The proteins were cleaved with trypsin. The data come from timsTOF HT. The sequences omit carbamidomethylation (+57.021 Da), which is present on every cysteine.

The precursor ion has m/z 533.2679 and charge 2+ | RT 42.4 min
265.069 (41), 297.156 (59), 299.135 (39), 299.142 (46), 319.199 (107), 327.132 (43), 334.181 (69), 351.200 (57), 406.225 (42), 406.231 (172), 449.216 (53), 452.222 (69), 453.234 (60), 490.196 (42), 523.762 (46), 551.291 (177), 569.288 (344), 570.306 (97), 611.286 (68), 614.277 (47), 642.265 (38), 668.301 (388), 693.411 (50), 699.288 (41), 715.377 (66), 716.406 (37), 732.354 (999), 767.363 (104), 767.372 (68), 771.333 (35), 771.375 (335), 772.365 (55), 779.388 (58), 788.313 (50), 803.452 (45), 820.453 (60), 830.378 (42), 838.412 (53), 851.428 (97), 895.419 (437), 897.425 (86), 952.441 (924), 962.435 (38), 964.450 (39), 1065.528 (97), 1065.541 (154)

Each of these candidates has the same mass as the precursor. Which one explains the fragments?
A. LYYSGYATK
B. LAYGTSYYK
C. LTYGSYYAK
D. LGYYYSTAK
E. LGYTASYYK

D.

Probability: 99%
Annotation: 319.199 y3, 327.132 internal YY, 334.181 b3, 406.231 y4, 490.196 internal YYY, 551.291 y5-18, 569.288 y5, 732.354 y6, 830.378 b7-18, 895.419 y7, 952.441 y8, 1065.528 p